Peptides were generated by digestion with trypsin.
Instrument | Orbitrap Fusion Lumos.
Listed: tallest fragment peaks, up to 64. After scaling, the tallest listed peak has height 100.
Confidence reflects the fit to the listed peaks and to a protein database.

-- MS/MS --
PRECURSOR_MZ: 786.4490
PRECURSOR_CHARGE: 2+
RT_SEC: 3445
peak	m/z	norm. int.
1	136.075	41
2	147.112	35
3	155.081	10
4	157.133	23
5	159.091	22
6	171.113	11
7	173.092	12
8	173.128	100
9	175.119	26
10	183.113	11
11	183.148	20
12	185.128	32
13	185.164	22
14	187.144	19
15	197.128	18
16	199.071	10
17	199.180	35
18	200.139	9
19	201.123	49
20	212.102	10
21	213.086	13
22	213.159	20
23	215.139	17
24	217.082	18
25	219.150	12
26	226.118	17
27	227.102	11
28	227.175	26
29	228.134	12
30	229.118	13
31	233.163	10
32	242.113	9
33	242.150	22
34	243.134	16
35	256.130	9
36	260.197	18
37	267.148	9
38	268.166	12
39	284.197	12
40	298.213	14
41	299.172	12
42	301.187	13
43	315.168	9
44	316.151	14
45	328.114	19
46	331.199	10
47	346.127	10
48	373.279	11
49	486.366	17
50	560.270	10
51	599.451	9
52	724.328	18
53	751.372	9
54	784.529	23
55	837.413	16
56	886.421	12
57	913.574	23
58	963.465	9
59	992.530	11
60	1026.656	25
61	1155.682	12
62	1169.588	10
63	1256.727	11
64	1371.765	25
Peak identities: {"y1 +K": 147.11, "y2 +L": 260.20, "y3 +L": 373.28, "y4 +L": 486.37, "y5 +I": 599.45, "y7 +GQ": 784.53, "y8 +E": 913.57, "y9 +L": 1026.66, "y10 +E": 1155.68, "y11 +T": 1256.73, "y12 +D": 1371.77, "b2 +TV": 201.12, "b3 +D": 316.15, "b2-H2O": 183.11, "a2": 173.13, "int(GQI)": 299.17}
Candidates:
- TVDTELEGQILLLK, probability 99%
Formula: C70H122N16O24
Mass error: +1.1 ppm
Bond coverage: 11 of 13
Neutral mass: 1570.883 Da
Order not fixed by the main ion series: T1-V2, G8-Q9